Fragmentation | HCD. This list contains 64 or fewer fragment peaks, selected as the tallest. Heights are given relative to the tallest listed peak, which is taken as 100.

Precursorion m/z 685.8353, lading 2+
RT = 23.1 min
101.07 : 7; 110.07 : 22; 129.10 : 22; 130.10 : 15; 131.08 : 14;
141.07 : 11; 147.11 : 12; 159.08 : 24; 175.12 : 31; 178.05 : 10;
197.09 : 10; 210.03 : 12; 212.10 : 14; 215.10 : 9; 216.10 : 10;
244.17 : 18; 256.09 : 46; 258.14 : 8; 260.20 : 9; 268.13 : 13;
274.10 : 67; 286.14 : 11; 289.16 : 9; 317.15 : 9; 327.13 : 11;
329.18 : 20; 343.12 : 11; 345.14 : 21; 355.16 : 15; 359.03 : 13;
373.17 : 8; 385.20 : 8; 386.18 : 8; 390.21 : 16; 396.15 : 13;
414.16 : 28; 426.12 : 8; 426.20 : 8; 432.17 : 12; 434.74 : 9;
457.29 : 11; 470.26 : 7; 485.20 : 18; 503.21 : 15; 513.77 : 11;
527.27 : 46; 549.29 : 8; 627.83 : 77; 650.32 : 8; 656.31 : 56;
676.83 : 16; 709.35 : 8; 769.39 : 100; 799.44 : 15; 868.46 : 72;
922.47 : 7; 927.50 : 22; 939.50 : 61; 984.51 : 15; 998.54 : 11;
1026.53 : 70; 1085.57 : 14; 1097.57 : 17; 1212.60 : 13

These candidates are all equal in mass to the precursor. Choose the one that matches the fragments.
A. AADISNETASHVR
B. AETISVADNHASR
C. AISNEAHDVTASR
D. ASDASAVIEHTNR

D

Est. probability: 0.99
Fragment assignments:
m/z 175.12: y1
m/z 289.16: y2
m/z 390.21: y3
m/z 527.27: y4
m/z 656.31: y5
m/z 769.39: y6
m/z 385.20: y6++
m/z 868.46: y7
m/z 434.74: y7++
m/z 939.50: y8
m/z 470.26: y8++
m/z 1026.53: y9
m/z 513.77: y9++
m/z 1097.57: y10
m/z 549.29: y10++
m/z 1212.60: y11
m/z 650.32: y12++
m/z 159.08: b2
m/z 274.10: b3
m/z 345.14: b4
m/z 432.17: b5
m/z 503.21: b6
m/z 922.47: y8-NH3
m/z 141.07: b2-H2O
m/z 256.09: b3-H2O
m/z 327.13: b4-H2O
m/z 414.16: b5-H2O
m/z 485.20: b6-H2O
m/z 131.08: a2
m/z 317.15: a4
m/z 676.83: prec-H2O++
m/z 216.10: int(TN)
m/z 258.14: int(SAV)
m/z 329.18: int(ASAV)
m/z 110.07: imm. H